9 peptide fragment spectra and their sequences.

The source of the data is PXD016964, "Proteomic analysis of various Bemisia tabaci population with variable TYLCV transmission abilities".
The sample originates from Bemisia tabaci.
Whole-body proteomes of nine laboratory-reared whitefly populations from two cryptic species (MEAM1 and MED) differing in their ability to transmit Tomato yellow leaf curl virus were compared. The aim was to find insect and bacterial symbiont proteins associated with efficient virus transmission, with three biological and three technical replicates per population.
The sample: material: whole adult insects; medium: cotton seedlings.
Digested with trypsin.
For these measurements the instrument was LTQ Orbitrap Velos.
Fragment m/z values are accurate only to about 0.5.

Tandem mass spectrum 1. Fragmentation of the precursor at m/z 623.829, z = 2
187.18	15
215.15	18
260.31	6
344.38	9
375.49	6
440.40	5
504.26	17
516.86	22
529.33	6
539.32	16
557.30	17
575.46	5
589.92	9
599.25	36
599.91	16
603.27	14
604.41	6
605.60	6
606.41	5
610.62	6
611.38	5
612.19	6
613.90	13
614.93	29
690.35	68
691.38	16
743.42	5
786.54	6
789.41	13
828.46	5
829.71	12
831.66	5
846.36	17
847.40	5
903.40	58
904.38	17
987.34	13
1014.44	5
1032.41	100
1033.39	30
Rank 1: TLEGGVSVEDIK
Match probability: 0.99
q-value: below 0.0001
Protein match: FK506-binding protein (BEMITA_LOCUS4511, A0A9P0EZ89)
Peaks accounted for:
  187.18 a2
  215.15 b2
  260.31 y2
  344.38 b3
  504.26 y4
  516.86 y10^2+
  529.33 a6
  539.32 b6-H2O
  557.30 b6
  603.27 y5
  604.41 y5 13C
  614.93 p-H2O^2+
  690.35 y6
  691.38 y6 13C
  743.42 b8
  789.41 y7
  828.46 y8-H2O
  846.36 y8
  847.40 y8 13C
  903.40 y9
  904.38 y9 13C
  987.34 b10
  1014.44 y10-H2O
  1032.41 y10
  1033.39 y10 13C

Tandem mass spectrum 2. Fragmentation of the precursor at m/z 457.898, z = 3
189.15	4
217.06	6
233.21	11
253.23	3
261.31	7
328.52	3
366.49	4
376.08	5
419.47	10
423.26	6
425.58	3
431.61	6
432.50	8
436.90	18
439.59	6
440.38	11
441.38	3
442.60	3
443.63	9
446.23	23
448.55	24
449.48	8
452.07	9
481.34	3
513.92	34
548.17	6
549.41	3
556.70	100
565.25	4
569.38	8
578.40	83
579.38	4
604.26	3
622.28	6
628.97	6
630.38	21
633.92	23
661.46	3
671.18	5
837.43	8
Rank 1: DTEYLKNDFVK
Match probability: 0.99
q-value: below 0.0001
Protein match: Malate dehydrogenase (BEMITA_LOCUS5247, A0A7S5HG12)
Peaks accounted for:
  189.15 a2
  217.06 b2
  432.50 y7^2+ or b7^2+
  452.07 p-H2O^3+
  513.92 y8^2+
  578.40 y9^2+
  628.97 y10^2+

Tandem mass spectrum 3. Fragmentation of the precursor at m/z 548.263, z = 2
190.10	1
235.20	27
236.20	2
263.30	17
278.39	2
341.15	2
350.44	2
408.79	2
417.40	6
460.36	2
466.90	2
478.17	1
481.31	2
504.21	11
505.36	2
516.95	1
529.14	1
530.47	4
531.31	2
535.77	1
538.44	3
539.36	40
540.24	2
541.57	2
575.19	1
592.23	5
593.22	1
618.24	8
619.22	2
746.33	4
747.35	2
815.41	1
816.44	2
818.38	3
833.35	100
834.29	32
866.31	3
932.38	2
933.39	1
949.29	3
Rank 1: YVSQNPEMK
Match probability: 0.99
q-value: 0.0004
Protein match: PDZ and LIM domain protein Zasp (BEMITA_LOCUS6329, A0A9P0CF36)
Peaks accounted for:
  235.20 a2
  263.30 b2
  417.40 y7^2+
  478.17 b4
  504.21 y4
  505.36 y4 13C
  539.36 p-H2O^2+
  592.23 b5
  593.22 b5 13C
  618.24 y5
  619.22 y5 13C
  746.33 y6
  747.35 y6 13C
  818.38 b7
  833.35 y7
  834.29 y7 13C
  949.29 b8

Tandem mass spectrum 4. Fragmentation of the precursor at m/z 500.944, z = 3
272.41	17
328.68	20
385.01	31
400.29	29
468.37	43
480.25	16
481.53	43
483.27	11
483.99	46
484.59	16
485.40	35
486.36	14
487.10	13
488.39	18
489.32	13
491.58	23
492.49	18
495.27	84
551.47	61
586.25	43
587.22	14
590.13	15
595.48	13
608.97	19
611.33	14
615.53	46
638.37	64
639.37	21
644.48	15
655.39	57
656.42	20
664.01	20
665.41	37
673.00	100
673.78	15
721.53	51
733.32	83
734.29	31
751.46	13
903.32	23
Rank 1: RGGEWFLGLGRPR
Match probability: 0.99
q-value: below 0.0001
Protein match: NADH dehydrogenase [ubiquinone] flavoprotein 1, mitochondrial (BEMITA_LOCUS1624, A0A9P0A0Z5)
Peaks accounted for:
  328.68 y6^2+
  385.01 y7^2+
  400.29 b4
  485.40 y4
  486.36 y4 13C
  495.27 p-H2O^3+
  551.47 y9^2+
  586.25 b5
  587.22 b5 13C
  615.53 b11^2+
  644.48 y11^2+
  655.39 y6
  656.42 y6 13C
  664.01 b12^2+ or y12-H2O^2+
  673.00 y12^2+
  733.32 b6
  734.29 b6 13C
  751.46 y7-NH3
  903.32 b8

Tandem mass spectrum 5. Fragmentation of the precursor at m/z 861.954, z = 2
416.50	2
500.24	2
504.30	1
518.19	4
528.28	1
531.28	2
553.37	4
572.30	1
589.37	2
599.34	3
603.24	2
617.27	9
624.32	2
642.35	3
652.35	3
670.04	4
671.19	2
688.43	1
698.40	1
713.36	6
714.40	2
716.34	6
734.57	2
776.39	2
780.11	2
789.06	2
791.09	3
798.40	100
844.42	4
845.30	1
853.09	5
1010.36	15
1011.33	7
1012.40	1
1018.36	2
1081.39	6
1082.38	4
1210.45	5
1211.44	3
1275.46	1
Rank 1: AALEKEAPHAQESLTK
Match probability: 0.99
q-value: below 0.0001
Protein match: SP33.23 (A0A7S5HGA9)
Peaks accounted for:
  624.32 b6-H2O
  642.35 b6
  670.04 y12^2+
  713.36 b7
  714.40 b7 13C
  776.39 y7
  791.09 y14^2+
  853.09 p-H2O^2+
  1010.36 y9
  1011.33 y9 13C
  1081.39 y10
  1082.38 y10 13C
  1210.45 y11
  1211.44 y11 13C

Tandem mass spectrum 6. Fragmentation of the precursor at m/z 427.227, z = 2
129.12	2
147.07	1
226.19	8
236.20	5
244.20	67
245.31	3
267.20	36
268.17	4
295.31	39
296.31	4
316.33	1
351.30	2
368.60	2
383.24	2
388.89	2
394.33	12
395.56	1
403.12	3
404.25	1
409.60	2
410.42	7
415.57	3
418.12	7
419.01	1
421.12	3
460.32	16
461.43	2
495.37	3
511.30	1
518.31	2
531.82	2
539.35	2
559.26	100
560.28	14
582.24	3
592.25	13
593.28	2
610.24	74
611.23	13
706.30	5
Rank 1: FFVTDPK
Match probability: 0.99
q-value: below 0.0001
Protein match: Mitochondrial cytochrome c oxidase subunit VIc/VIIs domain-containing protein (BEMITA_LOCUS5535, A0A9P0F074)
Peaks accounted for:
  129.12 y1-H2O
  226.19 y2-H2O
  244.20 y2
  267.20 a2
  295.31 b2
  394.33 b3
  460.32 y4
  461.43 y4 13C
  495.37 b4
  559.26 y5
  560.28 y5 13C
  582.24 a5
  592.25 b5-H2O
  593.28 b5-H2O 13C
  610.24 b5
  611.23 b5 13C
  706.30 y6

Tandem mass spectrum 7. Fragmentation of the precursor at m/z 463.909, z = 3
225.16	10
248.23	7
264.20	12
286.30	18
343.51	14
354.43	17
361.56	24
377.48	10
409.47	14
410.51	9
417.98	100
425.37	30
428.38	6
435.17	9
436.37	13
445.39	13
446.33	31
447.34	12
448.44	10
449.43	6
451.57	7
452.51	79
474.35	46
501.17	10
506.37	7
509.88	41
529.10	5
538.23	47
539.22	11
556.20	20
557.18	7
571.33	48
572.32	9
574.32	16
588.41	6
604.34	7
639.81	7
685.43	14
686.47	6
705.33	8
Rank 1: ELEALC(+45.99)NPIITK
Match probability: 0.99
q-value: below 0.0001
Protein match: Heat shock 70 kDa protein cognate 4 (hsp70, Q45XA6)
Peaks accounted for:
  225.16 b2-H2O
  248.23 y2
  286.30 y5^2+
  343.51 y6^2+
  417.98 y7^2+
  474.35 y4
  506.37 b9-H2O^2+
  509.88 y9^2+
  538.23 b5-H2O
  539.22 b5-H2O 13C
  556.20 b5
  557.18 b5 13C
  571.33 y5
  572.32 y5 13C
  574.32 y10^2+
  685.43 y6
  686.47 y6 13C
  705.33 b6

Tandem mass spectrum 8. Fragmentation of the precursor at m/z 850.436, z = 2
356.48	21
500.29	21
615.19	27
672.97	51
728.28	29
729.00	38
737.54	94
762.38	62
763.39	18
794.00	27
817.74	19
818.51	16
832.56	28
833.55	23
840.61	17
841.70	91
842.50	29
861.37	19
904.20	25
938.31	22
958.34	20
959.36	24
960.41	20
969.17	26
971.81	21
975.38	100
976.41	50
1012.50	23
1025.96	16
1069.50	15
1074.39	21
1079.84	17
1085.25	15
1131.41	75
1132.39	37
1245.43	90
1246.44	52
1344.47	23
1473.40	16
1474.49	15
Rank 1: IIEVNGVNVFDESHK
Match probability: 0.99
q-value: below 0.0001
Protein match: PDZ domain-containing protein (BEMITA_LOCUS2428, A0A9P0A2X6)
Peaks accounted for:
  500.29 y4
  615.19 y5
  672.97 y12^2+
  728.28 y13-H2O^2+
  737.54 y13^2+
  762.38 y6
  763.39 y6 13C
  794.00 y14^2+
  841.70 p-H2O^2+
  861.37 y7
  938.31 b9
  958.34 y8-NH3
  975.38 y8
  976.41 y8 13C
  1074.39 y9
  1131.41 y10
  1132.39 y10 13C
  1245.43 y11
  1246.44 y11 13C
  1344.47 y12

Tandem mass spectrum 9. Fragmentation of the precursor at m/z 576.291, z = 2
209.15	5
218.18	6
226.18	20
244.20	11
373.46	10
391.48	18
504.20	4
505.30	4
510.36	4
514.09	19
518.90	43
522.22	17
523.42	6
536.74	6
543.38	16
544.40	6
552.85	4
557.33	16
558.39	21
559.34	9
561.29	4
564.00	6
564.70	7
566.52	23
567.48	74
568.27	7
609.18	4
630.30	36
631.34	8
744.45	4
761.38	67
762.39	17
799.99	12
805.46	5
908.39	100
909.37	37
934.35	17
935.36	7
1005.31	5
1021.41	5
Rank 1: DKFMSPVEAK
Match probability: 0.99
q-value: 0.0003
Protein match: ATP-dependent Clp protease proteolytic subunit (BEMITA_LOCUS587, A0A9P0EVU3)
Peaks accounted for:
  218.18 y2
  226.18 b2-H2O
  244.20 b2
  391.48 b3
  504.20 b4-H2O
  505.30 b4-NH3
  518.90 y9^2+
  522.22 b4
  543.38 y5
  544.40 y5 13C
  567.48 p-H2O^2+
  609.18 b5
  630.30 y6
  631.34 y6 13C
  744.45 y7-NH3
  761.38 y7
  762.39 y7 13C
  805.46 b7
  908.39 y8
  909.37 y8 13C
  934.35 b8
  935.36 b8 13C
  1005.31 b9